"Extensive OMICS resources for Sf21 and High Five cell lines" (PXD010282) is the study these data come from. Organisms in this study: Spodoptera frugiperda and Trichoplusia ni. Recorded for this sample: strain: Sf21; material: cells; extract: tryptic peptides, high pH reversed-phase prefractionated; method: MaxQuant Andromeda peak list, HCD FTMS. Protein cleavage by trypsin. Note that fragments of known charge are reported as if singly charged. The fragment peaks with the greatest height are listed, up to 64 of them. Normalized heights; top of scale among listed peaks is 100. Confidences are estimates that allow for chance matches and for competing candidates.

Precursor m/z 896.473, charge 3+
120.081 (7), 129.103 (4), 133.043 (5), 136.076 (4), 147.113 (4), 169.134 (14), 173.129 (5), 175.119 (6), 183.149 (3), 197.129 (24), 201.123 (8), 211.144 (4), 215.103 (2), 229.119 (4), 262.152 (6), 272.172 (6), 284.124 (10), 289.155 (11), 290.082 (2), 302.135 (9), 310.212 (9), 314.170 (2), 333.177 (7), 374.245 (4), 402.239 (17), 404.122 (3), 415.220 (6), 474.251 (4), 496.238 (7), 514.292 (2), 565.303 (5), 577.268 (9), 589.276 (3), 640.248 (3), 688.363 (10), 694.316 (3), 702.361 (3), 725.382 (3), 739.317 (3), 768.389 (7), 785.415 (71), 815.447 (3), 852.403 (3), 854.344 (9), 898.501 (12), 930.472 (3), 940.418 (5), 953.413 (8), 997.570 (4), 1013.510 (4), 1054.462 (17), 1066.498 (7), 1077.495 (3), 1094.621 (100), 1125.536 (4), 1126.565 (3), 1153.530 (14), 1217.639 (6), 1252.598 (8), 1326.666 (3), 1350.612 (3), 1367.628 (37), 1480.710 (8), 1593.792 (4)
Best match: DSVLVC[+57.0215]HENVVDIIPVLPPSIESR
Certainty: 99%
Mods: carbamidomethylation on C6 | Calculated mass: 2686.4000 Da | Intensity explained: 74% | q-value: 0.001 | Neutral mass: 2686.397 Da
Ions assigned:
y1+ 175.119
y2+ 262.152
y6+ 688.363
y7+ 785.415
y8+ 898.501
y9+ 997.570
y10+ 1094.621
b3+ 302.135
b4+ 415.220
b5+ 514.292
b8+ 940.418
b9+ 1054.462
b10+ 1153.530
b10++ 577.268
b11+ 1252.598
b12+ 1367.628
b13+ 1480.710
b14+ 1593.792
y7-NH3+ 768.389
b3-H2O+ 284.124
b12-NH3+ 1350.612
a10+ 1125.536
internal PV-CO 169.134
internal SI-CO 173.129
internal IP-CO 183.149
internal PV 197.129
internal SI 201.123
internal IP 211.144
internal VD 215.103
internal DI 229.119
internal IPV 310.212
internal VVD 314.170
imm(C(cam)) 133.043